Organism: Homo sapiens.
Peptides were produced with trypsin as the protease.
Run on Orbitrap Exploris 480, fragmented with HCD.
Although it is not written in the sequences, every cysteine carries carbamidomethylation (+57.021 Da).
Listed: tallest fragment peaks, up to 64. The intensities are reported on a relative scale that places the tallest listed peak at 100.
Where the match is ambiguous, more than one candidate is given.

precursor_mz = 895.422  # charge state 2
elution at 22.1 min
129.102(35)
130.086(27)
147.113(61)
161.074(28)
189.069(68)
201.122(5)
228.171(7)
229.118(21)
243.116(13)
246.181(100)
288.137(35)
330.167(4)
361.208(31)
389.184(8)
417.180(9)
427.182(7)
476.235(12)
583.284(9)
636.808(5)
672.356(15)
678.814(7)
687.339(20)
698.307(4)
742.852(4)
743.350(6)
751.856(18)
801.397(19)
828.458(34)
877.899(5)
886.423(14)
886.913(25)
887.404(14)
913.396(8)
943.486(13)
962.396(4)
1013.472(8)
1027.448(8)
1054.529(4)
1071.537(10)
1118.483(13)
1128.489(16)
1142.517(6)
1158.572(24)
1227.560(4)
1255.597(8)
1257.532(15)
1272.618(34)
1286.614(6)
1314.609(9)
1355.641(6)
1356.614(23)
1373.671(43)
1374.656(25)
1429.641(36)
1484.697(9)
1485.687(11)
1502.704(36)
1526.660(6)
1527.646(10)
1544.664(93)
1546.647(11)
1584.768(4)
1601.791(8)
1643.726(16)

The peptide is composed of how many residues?
Residues: 16.

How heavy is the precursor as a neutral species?
Evaluating 2 × (m/z − 1.00728) gives 1788.829 Da.

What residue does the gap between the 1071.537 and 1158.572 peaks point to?
Gap of 87.035 observed, consistent with residue mass 87.032 for serine (S).

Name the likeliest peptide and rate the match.
GMVETNSQDRPVDDVK
How sure: confident
Close rivals: none close

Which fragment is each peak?
- y1 +K, 147.11
- y2 +V, 246.18
- y3 +D, 361.21
- y4 +D, 476.24
- y6 +PV, 672.36
- y7 +R, 828.46
- y8 +D, 943.49
- y9 +Q, 1071.54
- y10 +S, 1158.57
- y11 +N, 1272.62
- y11²⁺, 636.81
- y12 +T, 1373.67
- y12²⁺, 687.34
- y13 +E, 1502.70
- y13²⁺, 751.86
- y14 +V, 1601.79
- y14²⁺, 801.40
- b2 +GM, 189.07
- b3 +V, 288.14
- b4 +E, 417.18
- b9, 962.40
- b10 +R, 1118.48
- b12 +PV, 1314.61
- b13 +D, 1429.64
- b14 +D, 1544.66
- b15 +V, 1643.73
- y1-H2O, 129.10
- y1-NH3, 130.09
- y2-H2O, 228.17
- y11-NH3, 1255.60
- y12-H2O, 1355.64
- y12-NH3²⁺, 678.81
- y13-H2O, 1484.70
- y13-NH3, 1485.69
- y13-H2O²⁺, 742.85
- y13-NH3²⁺, 743.35
- y14-NH3, 1584.77
- b14-H2O, 1526.66
- b14-NH3, 1527.65
- a2, 161.07
- a4, 389.18
- a12, 1286.61
- precursor-H2O²⁺, 886.42
- precursor-NH3²⁺, 886.91
- int VE-CO, 201.12
- int VE, 229.12
- int VET, 330.17
- int PVDD, 427.18

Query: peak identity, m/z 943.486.
Assignment for m/z 943.486: y8, i.e. the last 8 residues (DRPVDDVK), charge 1+.

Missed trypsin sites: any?
It has none.